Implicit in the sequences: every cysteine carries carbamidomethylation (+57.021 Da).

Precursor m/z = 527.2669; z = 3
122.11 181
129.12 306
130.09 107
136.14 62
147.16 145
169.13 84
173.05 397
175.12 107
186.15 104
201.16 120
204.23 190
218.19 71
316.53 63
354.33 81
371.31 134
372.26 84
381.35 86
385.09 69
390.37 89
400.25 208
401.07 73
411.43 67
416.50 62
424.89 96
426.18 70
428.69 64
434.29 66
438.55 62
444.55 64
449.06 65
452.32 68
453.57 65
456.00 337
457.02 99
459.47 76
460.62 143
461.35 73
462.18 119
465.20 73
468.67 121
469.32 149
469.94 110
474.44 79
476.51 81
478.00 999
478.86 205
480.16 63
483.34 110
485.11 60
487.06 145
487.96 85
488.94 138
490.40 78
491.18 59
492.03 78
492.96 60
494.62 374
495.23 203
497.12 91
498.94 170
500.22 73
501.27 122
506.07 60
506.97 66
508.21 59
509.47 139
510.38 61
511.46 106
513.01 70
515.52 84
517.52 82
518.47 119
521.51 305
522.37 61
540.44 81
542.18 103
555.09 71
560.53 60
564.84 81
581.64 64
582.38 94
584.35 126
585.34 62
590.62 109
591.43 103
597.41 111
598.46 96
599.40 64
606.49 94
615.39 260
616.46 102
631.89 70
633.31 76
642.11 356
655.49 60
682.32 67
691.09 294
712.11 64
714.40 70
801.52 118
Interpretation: KRS(ph)PTESVNTPVGK
ID confidence: good, 90%
Alternatives: KRSPT(ph)ESVNTPVGK, speculative, 5%
Modifications: phosphorylation on S3; Elemental formula: C63H111N20O25P; Matched intensity: 26%; Source protein: MAP kinase-activating death domain protein (MADD, Q8WXG6); Protein positions: 1057-1070; Taxon: Homo sapiens; Stretches of unproven order: K1-S3, P4-E6, P11-V12
Ions assigned, assuming the first: 494.62 prec-H3PO4(3+) | 129.12 y1-H2O | 521.51 prec-H2O(3+) | 615.39 y6 | 400.25 y4 | 204.23 y2 | 147.16 y1 | 501.27 y5 | 801.52 y8 | 597.41 y6-H2O | 483.34 b8(2+) or y5-H2O | 186.15 y2-H2O | 616.46 y6 isotope | 424.89 b7-H2O(2+) | 390.37 b6(2+) | 540.44 b9(2+) | 354.33 b3-H3PO4 | 564.84 y11(2+) | 633.31 b5-NH3 | 401.07 y4 isotope | 714.40 y7 | 452.32 b3

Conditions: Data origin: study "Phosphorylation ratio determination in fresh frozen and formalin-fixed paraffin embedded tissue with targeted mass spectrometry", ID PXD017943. The material is from Homo sapiens. MS instrument: Orbitrap Fusion Lumos. Fragment masses are of low resolution, good to about 0.5 m/z.